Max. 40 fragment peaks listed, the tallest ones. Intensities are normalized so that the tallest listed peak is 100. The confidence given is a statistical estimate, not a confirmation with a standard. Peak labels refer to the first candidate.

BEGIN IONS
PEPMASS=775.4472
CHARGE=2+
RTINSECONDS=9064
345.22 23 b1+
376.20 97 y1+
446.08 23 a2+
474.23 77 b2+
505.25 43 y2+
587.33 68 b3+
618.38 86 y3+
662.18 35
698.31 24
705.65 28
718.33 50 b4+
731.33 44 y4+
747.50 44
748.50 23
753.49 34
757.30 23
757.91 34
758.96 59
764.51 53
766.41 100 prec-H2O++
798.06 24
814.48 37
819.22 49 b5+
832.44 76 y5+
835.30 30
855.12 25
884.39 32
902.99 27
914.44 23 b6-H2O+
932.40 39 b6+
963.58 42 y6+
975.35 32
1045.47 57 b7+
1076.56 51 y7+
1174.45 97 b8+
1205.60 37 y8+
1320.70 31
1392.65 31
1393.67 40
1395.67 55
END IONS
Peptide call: (tmt)-DELMTILEK(tmt) (confidence 99%)
PTMs: a TMT 6/10/11-plex tag on the N-terminus and a TMT 6/10/11-plex tag on K9
Calculated mass: 1548.8839 Da
Precursor mass error: -2.6 ppm
Explained intensity: 60%

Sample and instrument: The sample was prepared from Homo sapiens. Digest: trypsin. Recorded with CID fragmentation (instrument: Orbitrap Fusion). Expect fragment mass errors of up to 0.5 m/z.